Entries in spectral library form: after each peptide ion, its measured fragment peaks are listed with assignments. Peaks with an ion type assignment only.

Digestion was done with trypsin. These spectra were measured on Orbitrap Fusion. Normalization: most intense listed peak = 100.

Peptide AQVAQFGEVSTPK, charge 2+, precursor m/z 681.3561
120.080	3	immonium F
129.102	34	y1-18
130.086	5	y1-17
147.112	7	y1
171.112	4	int VA
183.076	30	b2-17
200.102	100	b2
226.155	4	y2-18
229.120	4	int EV
244.165	16	y2
299.171	38	b3
345.212	7	y3
370.207	10	b4
432.245	10	y4
488.235	4	y9-17^2
496.751	4	y9^2
531.310	7	y5
645.335	5	b6
717.379	26	y7
864.443	38	y8
975.476	15	y9-17
992.502	27	y9
1063.539	65	y10
1162.609	32	y11
Chance of being right: 0.99

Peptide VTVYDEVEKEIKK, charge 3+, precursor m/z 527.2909
136.075	9	immonium Y
147.112	11	y1
173.128	46	a2
183.112	9	b2-18
201.123	31	b2
235.144	10	int VY-28
242.185	2	int IK
245.075	1	int DE
257.195	1	y2-18
263.138	4	int VY
275.208	7	y2
279.098	3	int YD
282.181	7	b3-18
344.146	2	int DEV
378.165	4	int VYD
388.292	5	y3
408.141	3	int YDE
437.276	2	y7^2
492.789	3	y8-18^2
499.323	2	y4-18
501.795	7	y8^2
507.207	4	int VYDE
517.334	5	y4
521.289	3	p-18^3
550.301	2	y9-18^2
559.309	18	y9^2
631.833	7	y10-18^2
640.840	75	y10^2
645.429	5	y5
681.368	7	y11-18^2
681.861	3	y11-17^2
690.374	100	y11^2
731.893	7	y12-18^2
740.897	78	y12^2
774.470	13	y6
873.540	7	y7
1002.581	6	y8
1117.607	15	y9
1280.665	10	y10
Chance of being right: 0.99

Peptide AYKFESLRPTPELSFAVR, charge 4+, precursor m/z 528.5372
175.119	13	y1
201.123	3	int SL
207.113	33	a2
227.103	7	int PE
235.107	8	b2
246.650	10	y4^2
257.161	4	y2-17
274.187	12	y2
290.166	7	y5^2
292.165	4	int YK
306.144	3	int SFA
328.198	3	y3-17
345.225	64	y3
363.202	3	b3
398.548	3	b10^3
425.201	3	int PTPE
492.292	63	y4
498.268	5	b8^2
510.270	9	b4
524.037	4	p-18^4
524.285	8	p-17^4
540.620	3	b14^3
561.314	6	y5-18
579.325	100	y5
588.314	12	b10-18^2
597.319	54	b10^2
639.311	5	b5
674.397	3	y6-18
692.407	18	y6
693.398	9	y12^2
701.363	6	b12-18^2
710.366	99	b12^2
757.904	4	b13-18^2
766.908	16	b13^2
803.442	3	y7-18
810.422	6	b14^2
866.464	3	y15-17^2
995.528	8	b8
1193.623	4	b10
Chance of being right: 0.99

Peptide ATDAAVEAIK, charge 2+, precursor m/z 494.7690
129.102	9	y1-18
130.086	5	y1-17
143.118	3	int AV-28
145.097	54	a2
147.113	13	y1
155.081	18	b2-18
159.076	11	int DA-28
171.113	3	int AV
173.092	46	b2
187.071	6	int DA
189.087	5	int TD-28
199.071	3	int TD-18
217.082	13	int TD
258.109	8	int DAA
260.197	7	y2
270.108	25	b3-18
288.119	25	b3
300.155	8	int AVE
331.161	4	a4
331.234	14	y3
341.145	6	b4-18
357.177	5	int DAAV
359.156	10	b4
371.192	9	int AAVE
412.183	2	b5-18
430.195	4	b5
459.249	4	y9^2
460.277	19	y4
485.764	11	p-18^2
559.345	37	y5
630.382	49	y6
701.419	44	y7
798.431	2	y8-18
816.445	100	y8
917.492	5	y9
Chance of being right: 0.99

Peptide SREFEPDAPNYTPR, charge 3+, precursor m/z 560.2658
175.118	5	y1
184.107	3	int PN-28
185.091	2	int PD-28
212.102	15	int PN
213.086	25	int PD
244.139	2	b2
255.144	4	y2-17
272.170	14	y2
284.123	10	int PDA
365.187	3	y6-18^2
365.679	18	y6-17^2
373.219	14	y3
374.192	100	y6^2
409.711	8	y7^2
431.191	4	b7^2
457.702	3	b8-18^2
466.708	13	b8^2
515.751	8	y9^2
518.271	3	y4-18
520.251	14	b4
536.282	39	y4
621.298	10	a5
631.277	3	b5-18
633.297	10	y5-17
649.293	72	b5
650.319	67	y5
730.353	8	y6-17
747.378	100	y6
818.413	12	y7
843.362	7	b7-18
861.372	98	b7
904.415	10	a8
914.399	8	b8-18
932.410	75	b8
1030.486	4	y9
Chance of being right: 0.99

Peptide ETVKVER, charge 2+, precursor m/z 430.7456
102.055	3	a1
158.093	2	y1-17
173.128	6	int TV-28
175.119	17	y1
183.113	1	int TV-18
201.123	3	int TV
203.103	6	a2
213.087	13	b2-18
228.171	4	int VK
229.120	2	int VE
231.097	7	b2
257.653	5	y4-17^2
266.166	11	y4^2
304.162	14	y2
312.155	4	b3-18
315.701	13	y5^2
357.218	3	y6-18^2
366.224	12	y6^2
385.215	1	y3-18
403.230	39	y3
421.740	100	p-18^2
440.249	1	b4-18
531.325	42	y4
539.318	5	b5-18
630.392	19	y5
668.362	2	b6-18
Chance of being right: 0.99